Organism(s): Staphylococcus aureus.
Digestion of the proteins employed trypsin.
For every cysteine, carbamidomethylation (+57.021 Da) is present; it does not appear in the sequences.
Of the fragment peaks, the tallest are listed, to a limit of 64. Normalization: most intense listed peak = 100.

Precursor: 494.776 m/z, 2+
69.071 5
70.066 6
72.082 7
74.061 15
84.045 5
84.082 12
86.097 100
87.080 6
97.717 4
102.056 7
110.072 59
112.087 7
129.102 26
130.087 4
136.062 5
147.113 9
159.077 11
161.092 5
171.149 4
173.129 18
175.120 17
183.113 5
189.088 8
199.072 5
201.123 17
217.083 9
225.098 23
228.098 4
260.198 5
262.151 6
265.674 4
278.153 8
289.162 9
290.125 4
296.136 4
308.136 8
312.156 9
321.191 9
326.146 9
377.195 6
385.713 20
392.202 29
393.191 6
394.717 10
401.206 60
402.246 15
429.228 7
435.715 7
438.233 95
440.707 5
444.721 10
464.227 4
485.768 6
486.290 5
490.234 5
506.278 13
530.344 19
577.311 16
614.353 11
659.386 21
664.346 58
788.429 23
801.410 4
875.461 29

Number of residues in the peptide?
8 residues in total.

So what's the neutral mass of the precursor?
987.537 Da, which is the difference m/z − 1.00728 multiplied by 2.

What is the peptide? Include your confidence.
ISEEKLNR
Reliability: 99%

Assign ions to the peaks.
m/z 86.097: imm(L/I)
m/z 438.233: y7^2+
m/z 875.461: y7
m/z 788.429: y6
m/z 659.386: y5
m/z 385.713: y6-H2O^2+
m/z 530.344: y4
m/z 173.129: a2
m/z 201.123: b2
m/z 175.120: y1
m/z 402.246: y3
m/z 84.082: imm(K-NH3)
m/z 394.717: y6^2+
m/z 289.162: y2
m/z 312.156: b3-H2O
m/z 217.083: int(SE)
m/z 321.191: y5-H2O^2+
m/z 102.056: imm(E)
m/z 112.087: imm(R-NH3)
m/z 429.228: y7-H2O^2+
m/z 485.768: precursor-H2O^2+
m/z 183.113: b2-H2O
m/z 84.045: imm(E-H2O)
m/z 199.072: int(SE-H2O)
m/z 265.674: y4^2+
Probably co-isolated: TSHSAIMSR, 2+, precursor 495.25. Ions: b2 189.088, y2 262.151, b3 326.146, y3 393.191, y4 506.278, y5 577.311, y6 664.346, y7 801.410